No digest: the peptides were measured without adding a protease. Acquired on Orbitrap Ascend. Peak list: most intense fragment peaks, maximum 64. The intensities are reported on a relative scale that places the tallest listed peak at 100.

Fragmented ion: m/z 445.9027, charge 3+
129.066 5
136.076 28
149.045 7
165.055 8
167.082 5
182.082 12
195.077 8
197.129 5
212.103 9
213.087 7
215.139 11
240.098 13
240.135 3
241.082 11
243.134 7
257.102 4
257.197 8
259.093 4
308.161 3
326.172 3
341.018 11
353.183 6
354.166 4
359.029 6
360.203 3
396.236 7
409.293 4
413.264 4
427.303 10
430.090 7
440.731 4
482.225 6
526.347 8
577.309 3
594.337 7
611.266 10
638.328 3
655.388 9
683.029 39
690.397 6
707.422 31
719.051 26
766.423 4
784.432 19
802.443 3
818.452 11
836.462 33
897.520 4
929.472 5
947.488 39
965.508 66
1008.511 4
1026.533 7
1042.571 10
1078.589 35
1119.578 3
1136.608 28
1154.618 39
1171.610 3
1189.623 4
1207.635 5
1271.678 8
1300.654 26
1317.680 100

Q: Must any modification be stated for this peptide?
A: No, none.

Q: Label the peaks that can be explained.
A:
  182.082 y1 +Y
  594.337 y4 +RQK
  707.422 y5 +I
  836.462 y6 +E
  965.508 y7 +E
  1078.589 y8 +I
  360.203 y8+++
  1207.635 y9 +E
  1026.533 b8
  1154.618 b9 +K
  577.309 y4-NH3
  690.397 y5-NH3
  818.452 y6-H2O
  1189.623 y9-H2O
  240.098 b2-H2O
  241.082 b2-NH3
  353.183 b3-H2O
  354.166 b3-NH3
  482.225 b4-H2O
  611.266 b5-H2O
  440.731 b7-H2O++
  1008.511 b8-H2O
  1136.608 b9-H2O
  215.139 EI-CO internal
  243.134 EI internal
  259.093 EE internal
  413.264 RQK internal
  526.347 IRQK internal
  136.076 imm. Y

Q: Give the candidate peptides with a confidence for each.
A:
1. QEIEEIRQKY - 99%